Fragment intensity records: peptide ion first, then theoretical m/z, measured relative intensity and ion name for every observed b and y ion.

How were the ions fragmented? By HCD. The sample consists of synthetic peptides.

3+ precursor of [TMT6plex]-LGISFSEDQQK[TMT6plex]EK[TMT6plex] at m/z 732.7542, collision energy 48
BEGIN PEAKS
343.254 <65> (b1)
376.276 <49> (y1)
400.276 <100> (b2)
495.821 <3> (y4^2)
505.318 <23> (y2)
513.360 <34> (b3)
559.850 <4> (y5^2)
600.392 <28> (b4)
617.364 <2> (y6^2)
747.460 <6> (b5)
834.492 <6> (b6)
862.576 <3> (y3)
963.535 <4> (b7)
1078.562 <11> (b8)
1206.620 <2> (b9)
END PEAKS

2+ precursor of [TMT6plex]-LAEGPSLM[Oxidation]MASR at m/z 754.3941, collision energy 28
BEGIN PEAKS
175.119 <31> (y1)
262.151 <5> (y2)
333.188 <5> (y3)
343.254 <100> (b1)
414.291 <50> (b2)
464.229 <10> (y4)
543.334 <89> (b3)
600.355 <24> (b4)
784.440 <18> (b6)
897.524 <17> (b7)
908.433 <14> (y8)
965.454 <45> (y9)
1044.560 <8> (b8)
1094.497 <18> (y10)
1165.534 <26> (y11)
1246.637 <5> (b10)
1333.669 <6> (b11)
END PEAKS

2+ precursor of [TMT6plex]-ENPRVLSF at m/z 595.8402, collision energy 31
BEGIN PEAKS
166.086 <35> (y1)
253.118 <60> (y2)
359.213 <45> (b1)
363.708 <73> (b4^2)
366.202 <8> (y3)
413.243 <18> (b5^2)
469.785 <45> (b6^2)
473.256 <100> (b2)
513.301 <73> (b7^2)
570.308 <5> (b3)
718.425 <60> (y6)
832.468 <65> (y7)
938.562 <8> (b6)
1025.594 <10> (b7)
END PEAKS

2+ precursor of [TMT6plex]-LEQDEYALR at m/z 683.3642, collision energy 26
BEGIN PEAKS
175.119 <68> (y1)
288.203 <4> (y2)
343.254 <28> (b1)
359.240 <5> (y3)
472.297 <28> (b2)
522.303 <40> (y4)
600.355 <9> (b3)
651.346 <90> (y5)
715.382 <100> (b4)
766.373 <6> (y6)
844.425 <54> (b5)
894.432 <18> (y7)
1007.488 <24> (b6)
1023.474 <25> (y8)
1078.525 <42> (b7)
1191.609 <27> (b8)
END PEAKS

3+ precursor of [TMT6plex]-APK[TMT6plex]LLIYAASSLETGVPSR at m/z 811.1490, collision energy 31
BEGIN PEAKS
175.119 <6> (y1)
301.207 <24> (b1)
359.204 <44> (y3)
378.263 <6> (b3^2)
434.805 <19> (b4^2)
458.272 <5> (y4)
491.347 <76> (b5^2)
515.294 <12> (y5)
547.889 <100> (b6^2)
616.341 <31> (y6)
629.420 <78> (b7^2)
664.939 <82> (b8^2)
700.458 <74> (b9^2)
743.974 <39> (b10^2)
745.384 <29> (y7)
787.490 <21> (b11^2)
844.032 <12> (b12^2)
858.468 <18> (y8)
868.602 <2> (b4)
908.553 <42> (b13^2)
945.500 <28> (y9)
959.077 <17> (b14^2)
981.686 <5> (b5)
987.587 <21> (b15^2)
1017.593 <1> (y17^2)
1032.532 <49> (y10)
1037.122 <46> (b16^2)
1066.120 <41> (y18^2)
1094.770 <8> (b6)
1103.569 <49> (y11)
1129.164 <3> (b18^2)
1174.606 <43> (y12)
1257.833 <2> (b7)
1328.871 <3> (b8)
1337.670 <55> (y13)
1399.908 <1> (b9)
1450.754 <19> (y14)
1563.838 <5> (y15)
1676.922 <2> (y16)
END PEAKS